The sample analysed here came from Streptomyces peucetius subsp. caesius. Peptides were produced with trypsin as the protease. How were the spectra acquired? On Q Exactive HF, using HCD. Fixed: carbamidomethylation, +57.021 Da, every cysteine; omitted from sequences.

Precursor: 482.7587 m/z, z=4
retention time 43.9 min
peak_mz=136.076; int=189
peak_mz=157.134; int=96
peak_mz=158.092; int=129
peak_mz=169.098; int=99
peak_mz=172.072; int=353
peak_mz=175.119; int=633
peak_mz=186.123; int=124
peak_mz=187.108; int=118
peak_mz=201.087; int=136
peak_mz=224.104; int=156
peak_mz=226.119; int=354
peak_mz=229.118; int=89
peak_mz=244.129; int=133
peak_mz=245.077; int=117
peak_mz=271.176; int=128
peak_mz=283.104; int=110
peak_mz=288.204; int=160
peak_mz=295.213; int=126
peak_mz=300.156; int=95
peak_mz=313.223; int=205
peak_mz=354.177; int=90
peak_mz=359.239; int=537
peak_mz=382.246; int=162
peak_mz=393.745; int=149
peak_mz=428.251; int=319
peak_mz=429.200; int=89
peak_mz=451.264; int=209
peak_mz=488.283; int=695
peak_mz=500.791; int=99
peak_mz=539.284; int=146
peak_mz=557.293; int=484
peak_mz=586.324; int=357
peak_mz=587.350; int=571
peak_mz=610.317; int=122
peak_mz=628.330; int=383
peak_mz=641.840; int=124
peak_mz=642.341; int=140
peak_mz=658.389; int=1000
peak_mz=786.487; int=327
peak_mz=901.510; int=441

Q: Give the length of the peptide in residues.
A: Its length is 18 residues.

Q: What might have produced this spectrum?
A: KALDEAEGNVDKAVEALR
Conf.: 99%
Alternative assignments: none

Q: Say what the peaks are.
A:
ion	m/z
y(1)	175.119
y(2)	288.204
y(3)	359.239
y(4)	488.283
y(5)	587.350
y(6)	658.389
y(7)	786.487
y(7)^2	393.745
y(8)	901.510
y(9)^2	500.791
y(11)^2	586.324
b(3)	313.223
b(4)	428.251
b(5)	557.293
b(6)	628.330
y(1)-17	158.092
y(2)-17	271.176
y(12)-18^2	641.840
b(3)-18	295.213
b(5)-18	539.284
b(6)-18	610.317
internal GN	172.072
internal EA	201.087
internal LD	229.118
internal DK	244.129
internal DE	245.077
internal ALD	300.156
internal ALDE	429.200
y(12)-18^2 13C	642.341

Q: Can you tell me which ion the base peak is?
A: It is y(6) at m/z 658.389: the last 6 residues (AVEALR), charge 1+.

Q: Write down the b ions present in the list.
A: b3, b4, b5 and b6.